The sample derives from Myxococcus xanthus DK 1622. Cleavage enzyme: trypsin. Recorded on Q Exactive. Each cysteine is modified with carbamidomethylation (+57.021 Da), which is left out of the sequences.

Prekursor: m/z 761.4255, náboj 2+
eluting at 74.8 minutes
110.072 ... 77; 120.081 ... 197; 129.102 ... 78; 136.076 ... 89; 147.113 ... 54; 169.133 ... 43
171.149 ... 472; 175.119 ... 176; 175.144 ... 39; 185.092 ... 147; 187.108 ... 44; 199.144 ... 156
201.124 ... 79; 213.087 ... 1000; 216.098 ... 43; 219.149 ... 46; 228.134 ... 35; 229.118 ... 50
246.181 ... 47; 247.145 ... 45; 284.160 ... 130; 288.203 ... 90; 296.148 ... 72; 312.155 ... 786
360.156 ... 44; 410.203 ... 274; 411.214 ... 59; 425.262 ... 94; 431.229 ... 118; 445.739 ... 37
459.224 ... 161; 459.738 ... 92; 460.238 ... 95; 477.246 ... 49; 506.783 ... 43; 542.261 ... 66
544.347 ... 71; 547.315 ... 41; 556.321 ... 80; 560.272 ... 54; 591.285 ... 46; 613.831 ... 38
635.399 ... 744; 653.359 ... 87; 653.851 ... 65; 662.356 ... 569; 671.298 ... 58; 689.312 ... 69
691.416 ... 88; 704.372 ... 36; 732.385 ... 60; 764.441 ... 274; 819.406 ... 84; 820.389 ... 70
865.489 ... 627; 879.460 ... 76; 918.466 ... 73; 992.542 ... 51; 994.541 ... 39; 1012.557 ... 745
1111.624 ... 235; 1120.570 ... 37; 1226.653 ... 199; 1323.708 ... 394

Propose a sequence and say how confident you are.
- VVPDVFTEPLHLR | 0.99

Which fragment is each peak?
213.087 → internal-PD
312.155 → internal-VPD
1012.557 → y8
635.399 → y5
865.489 → y7
662.356 → y11^2
171.149 → a2
1323.708 → y11
764.441 → y6
1111.624 → y9
1226.653 → y10
120.081 → immonium F
175.119 → y1
459.224 → internal-PDVF
199.144 → b2
185.092 → internal-PD-28
425.262 → y3
288.203 → y2
556.321 → y9^2
110.072 → immonium H
689.312 → internal-PDVFTE
560.272 → internal-PDVFT
477.246 → internal-EPLH
219.149 → internal-VF-28
247.145 → internal-VF
506.783 → y8^2
547.315 → y9-18^2
994.541 → y8-18
613.831 → y10^2